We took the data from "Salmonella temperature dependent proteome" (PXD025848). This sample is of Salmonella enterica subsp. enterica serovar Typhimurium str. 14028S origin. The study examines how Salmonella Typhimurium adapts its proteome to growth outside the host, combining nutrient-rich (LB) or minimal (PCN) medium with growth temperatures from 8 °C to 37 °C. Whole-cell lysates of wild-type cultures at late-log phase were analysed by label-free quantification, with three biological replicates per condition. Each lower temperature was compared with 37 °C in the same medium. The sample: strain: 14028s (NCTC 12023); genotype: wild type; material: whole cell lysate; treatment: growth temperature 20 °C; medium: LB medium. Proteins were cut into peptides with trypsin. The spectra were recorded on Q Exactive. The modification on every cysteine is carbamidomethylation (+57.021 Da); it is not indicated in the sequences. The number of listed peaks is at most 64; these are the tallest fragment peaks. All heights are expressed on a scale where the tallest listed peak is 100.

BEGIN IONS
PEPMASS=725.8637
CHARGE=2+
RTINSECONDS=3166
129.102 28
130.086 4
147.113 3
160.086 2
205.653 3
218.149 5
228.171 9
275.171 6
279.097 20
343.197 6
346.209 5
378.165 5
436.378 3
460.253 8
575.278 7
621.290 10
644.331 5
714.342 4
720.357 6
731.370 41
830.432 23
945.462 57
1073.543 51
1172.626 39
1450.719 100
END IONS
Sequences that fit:
- YDVKDVGVDNAGAK (confidence 0.99)
PTMs: none
Formula: C62H99N17O23
Calculated monoisotopic mass: 1449.7100 Da
Mass error: +2.0 ppm
Cleavages seen: 12 of 13
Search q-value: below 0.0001
Observed mass: 1449.713 Da
Ion assignments:
1450.719 precursor
945.462 y10
731.370 y8
1172.626 y12
129.102 y1-H2O
830.432 y9
279.097 b2
621.290 b5
228.171 VK internal
460.253 y5
575.278 y6
275.171 y3
343.197 DVK internal
720.357 b6
644.331 y13 2+
346.209 y4
218.149 y2
378.165 b3
130.086 y1-NH3
714.342 y8-NH3
147.113 y1